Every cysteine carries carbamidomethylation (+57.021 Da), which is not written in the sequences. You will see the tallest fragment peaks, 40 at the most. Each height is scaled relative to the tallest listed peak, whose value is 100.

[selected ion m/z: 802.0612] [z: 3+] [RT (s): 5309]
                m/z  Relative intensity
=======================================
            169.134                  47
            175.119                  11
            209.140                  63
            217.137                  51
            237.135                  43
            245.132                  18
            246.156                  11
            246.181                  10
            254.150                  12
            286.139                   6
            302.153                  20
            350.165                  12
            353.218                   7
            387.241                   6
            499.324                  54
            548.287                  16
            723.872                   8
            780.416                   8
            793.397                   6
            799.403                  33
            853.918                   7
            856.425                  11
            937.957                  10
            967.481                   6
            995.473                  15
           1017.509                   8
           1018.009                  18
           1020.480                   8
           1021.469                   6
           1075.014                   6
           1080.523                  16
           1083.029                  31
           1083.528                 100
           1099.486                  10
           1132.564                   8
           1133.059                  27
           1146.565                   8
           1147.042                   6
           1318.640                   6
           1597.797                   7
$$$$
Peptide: IMGIDYNPNQDCKDQIPGVVK [0.90]
Calculated monoisotopic mass: 2403.1563 Da | Precursor mass error: +2.3 ppm | Backbone bonds with an ion: 8 of 20 | Observed mass: 2403.162 Da | Stretches of unproven order: I1-M2, P8-I16, P17-V19, V20-K21
Assigned peaks:
y5: 499.324
a2: 217.137
y14(2+): 799.403
b3: 302.153
b2: 245.132
y19(2+): 1080.523
y17(2+): 995.473
int(PGV): 254.150
y15(2+): 856.425
y16(2+): 937.957
y2: 246.181
int(PGVV): 353.218
y14: 1597.797
int(GID): 286.139

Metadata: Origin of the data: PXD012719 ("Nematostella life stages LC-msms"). The sample was taken from Nematostella vectensis. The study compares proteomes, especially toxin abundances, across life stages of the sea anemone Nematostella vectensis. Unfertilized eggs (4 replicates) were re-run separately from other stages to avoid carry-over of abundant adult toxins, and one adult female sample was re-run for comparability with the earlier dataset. Digestion protease: trypsin. These are HCD spectra acquired on Q Exactive.